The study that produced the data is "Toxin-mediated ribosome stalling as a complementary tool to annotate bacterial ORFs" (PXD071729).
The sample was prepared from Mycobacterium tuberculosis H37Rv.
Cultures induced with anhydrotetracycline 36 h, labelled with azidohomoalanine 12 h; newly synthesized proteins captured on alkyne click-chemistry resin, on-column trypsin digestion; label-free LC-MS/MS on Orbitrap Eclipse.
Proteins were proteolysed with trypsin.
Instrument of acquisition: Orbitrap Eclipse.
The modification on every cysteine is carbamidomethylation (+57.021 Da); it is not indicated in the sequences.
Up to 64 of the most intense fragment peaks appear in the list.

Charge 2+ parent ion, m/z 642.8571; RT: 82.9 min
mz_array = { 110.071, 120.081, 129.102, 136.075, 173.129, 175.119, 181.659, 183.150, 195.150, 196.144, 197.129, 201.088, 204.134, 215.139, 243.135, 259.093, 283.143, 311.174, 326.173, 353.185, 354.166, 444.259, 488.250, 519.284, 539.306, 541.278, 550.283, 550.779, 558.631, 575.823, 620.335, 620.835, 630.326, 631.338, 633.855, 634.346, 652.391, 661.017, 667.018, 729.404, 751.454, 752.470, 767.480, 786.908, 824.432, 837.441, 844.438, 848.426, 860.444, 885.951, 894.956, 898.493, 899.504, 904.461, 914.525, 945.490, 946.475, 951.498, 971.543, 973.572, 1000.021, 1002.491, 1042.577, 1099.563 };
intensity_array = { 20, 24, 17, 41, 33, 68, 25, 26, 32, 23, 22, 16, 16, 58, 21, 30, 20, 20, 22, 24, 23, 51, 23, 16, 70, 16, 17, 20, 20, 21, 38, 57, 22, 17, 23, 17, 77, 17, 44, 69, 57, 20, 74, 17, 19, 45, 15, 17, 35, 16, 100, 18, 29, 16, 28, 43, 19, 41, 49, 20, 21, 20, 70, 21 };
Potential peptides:
* ELAGYVLGLGHR (0.99)
PTMs: none | Chemical formula: C58H93N17O16 | Calculated monoisotopic mass: 1283.6986 Da | Mass error: +0.8 ppm | Backbone bonds with an ion: 7 of 11 | From protein: HTH-type transcriptional regulator Rv3575c (Rv3575c, P96857) | Observed mass: 1283.700 Da | Residues whose order the peaks leave open: E1-L2, G8-H11
Fragment matches:
110.071  imm. H
136.075  imm. Y
175.119  y1
215.139  a2
243.135  b2
353.185  b4-H2O
539.306  y5
633.855  precursor-H2O^2
634.346  precursor-NH3^2
652.391  y6
751.454  y7
914.525  y8
971.543  y9
1042.577  y10